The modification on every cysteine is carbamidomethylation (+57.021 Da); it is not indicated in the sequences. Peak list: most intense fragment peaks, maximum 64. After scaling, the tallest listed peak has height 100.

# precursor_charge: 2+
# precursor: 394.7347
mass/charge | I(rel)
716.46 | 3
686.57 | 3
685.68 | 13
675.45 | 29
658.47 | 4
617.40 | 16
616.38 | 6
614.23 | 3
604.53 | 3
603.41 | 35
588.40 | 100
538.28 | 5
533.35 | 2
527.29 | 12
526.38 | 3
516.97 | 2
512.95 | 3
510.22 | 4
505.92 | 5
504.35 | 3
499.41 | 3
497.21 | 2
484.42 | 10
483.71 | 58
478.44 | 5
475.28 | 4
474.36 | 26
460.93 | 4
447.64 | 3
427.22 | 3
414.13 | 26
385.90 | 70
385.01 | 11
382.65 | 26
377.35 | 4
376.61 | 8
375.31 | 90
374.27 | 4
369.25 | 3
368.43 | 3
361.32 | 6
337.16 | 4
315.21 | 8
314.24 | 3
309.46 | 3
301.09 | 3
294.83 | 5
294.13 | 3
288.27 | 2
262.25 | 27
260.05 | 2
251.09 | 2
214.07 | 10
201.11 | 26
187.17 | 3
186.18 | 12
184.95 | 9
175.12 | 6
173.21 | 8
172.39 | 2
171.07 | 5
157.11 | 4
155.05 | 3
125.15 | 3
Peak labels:
175.12,y1
262.25,y2
375.31,y3
474.36,y4
588.40,y5
675.45,y6
201.11,b2
315.21,b3
414.13,b4
527.29,b5
157.11,y1-18
173.21,a2
499.41,a5
385.90,p-18(2+)
475.28,y4 isotope
Peptide: LSNVLSR
ID confidence: near certain
Elemental formula: C33H61N11O11; Mass error: -0.4 ppm

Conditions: The biological material was derived from Oryza sativa. Digestion of the proteins employed trypsin. The peptides were measured on LTQ Orbitrap. Expect fragment mass errors of up to 0.5 m/z.